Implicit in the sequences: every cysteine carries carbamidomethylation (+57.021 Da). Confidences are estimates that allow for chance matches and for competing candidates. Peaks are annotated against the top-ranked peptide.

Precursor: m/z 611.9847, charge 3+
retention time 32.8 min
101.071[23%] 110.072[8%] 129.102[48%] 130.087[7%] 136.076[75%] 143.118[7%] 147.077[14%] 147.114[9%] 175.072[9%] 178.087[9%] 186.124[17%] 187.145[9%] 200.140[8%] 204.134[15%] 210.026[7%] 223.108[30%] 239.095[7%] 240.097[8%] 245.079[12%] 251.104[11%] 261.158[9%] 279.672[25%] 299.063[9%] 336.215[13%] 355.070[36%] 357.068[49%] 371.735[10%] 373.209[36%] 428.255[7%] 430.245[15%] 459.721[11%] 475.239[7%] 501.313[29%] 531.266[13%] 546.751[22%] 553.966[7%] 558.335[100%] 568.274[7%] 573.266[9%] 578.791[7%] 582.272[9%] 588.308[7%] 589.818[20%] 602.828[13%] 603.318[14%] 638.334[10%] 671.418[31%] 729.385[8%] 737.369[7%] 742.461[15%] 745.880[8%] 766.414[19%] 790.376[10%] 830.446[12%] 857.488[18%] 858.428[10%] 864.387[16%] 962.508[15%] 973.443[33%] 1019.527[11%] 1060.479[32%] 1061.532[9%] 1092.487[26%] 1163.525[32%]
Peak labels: 101.07 is Imm-Q, 129.10 is y1-H2O, 130.09 is y1-NH3, 147.08 is a2, 147.11 is y1, 175.07 is b2, 279.67 is y5 2+, 336.22 is y6 2+, 371.74 is y7 2+, 501.31 is y4, 546.75 is b11 2+, 553.97 is y16 3+, 558.34 is y5, 573.27 is b12-H2O 2+, 582.27 is b12 2+, 671.42 is y6, 729.39 is y14-NH3 2+, 742.46 is y7, 766.41 is y15 2+, 830.45 is y16 2+, 857.49 is y8, 864.39 is b9, 1092.49 is b11, 1163.53 is b12
Candidate peptides:
1. SSQGSRSSSLDALGPTRK - 99%
Modifications: none | Calculated monoisotopic mass: 1832.9341 Da | Matched intensity: 45% | Bonds covered: 9 of 17 | Taxon: Homo sapiens | Observed mass: 1832.932 Da

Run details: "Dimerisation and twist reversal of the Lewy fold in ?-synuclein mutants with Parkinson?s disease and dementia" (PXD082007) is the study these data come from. The sample under study is from Homo sapiens. Sample conditions: material: brain; extract: sarkosyl-insoluble fraction; method: label-free LC-MS/MS, Q Exactive Plus. The digestion used trypsin. The spectra were recorded with HCD fragmentation.